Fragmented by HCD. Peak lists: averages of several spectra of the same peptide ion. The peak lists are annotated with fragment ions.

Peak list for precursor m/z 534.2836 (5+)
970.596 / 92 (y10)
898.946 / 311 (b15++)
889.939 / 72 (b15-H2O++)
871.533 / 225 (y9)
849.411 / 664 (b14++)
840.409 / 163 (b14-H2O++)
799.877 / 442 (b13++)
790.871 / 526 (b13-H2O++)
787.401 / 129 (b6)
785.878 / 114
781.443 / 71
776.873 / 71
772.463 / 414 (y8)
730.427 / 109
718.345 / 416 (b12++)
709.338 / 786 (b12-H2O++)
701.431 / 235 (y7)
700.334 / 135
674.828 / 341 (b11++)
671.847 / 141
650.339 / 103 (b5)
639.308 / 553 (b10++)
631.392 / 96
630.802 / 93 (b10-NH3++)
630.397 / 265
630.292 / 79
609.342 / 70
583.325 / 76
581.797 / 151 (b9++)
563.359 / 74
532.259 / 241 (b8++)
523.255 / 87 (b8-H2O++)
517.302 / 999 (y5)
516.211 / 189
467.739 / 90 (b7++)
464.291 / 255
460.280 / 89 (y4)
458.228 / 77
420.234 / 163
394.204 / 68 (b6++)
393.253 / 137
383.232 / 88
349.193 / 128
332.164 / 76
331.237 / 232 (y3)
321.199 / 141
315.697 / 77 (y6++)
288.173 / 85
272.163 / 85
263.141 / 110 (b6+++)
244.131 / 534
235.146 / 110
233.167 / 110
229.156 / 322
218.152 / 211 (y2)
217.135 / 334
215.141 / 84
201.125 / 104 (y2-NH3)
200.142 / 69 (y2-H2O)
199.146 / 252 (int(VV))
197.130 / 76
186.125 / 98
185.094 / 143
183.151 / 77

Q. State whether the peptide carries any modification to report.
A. The answer is no.

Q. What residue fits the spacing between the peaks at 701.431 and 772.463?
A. The distance between the peaks is 71.032, which fits the residue mass of alanine (A), 71.037.

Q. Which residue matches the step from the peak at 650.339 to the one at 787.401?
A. The residue matching the gap of 137.062 is histidine (H), residue mass 137.059.

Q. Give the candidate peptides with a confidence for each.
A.
- ENLRHHFEVDASYVVVAALGELAK	99%

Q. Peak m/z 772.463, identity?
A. For m/z 772.463, the assignment is y8: the last 8 residues (AALGELAK), charge 1+.

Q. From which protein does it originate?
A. Pyruvate dehydrogenase E1 component (aceE, P0AFG8), residues 836 to 859.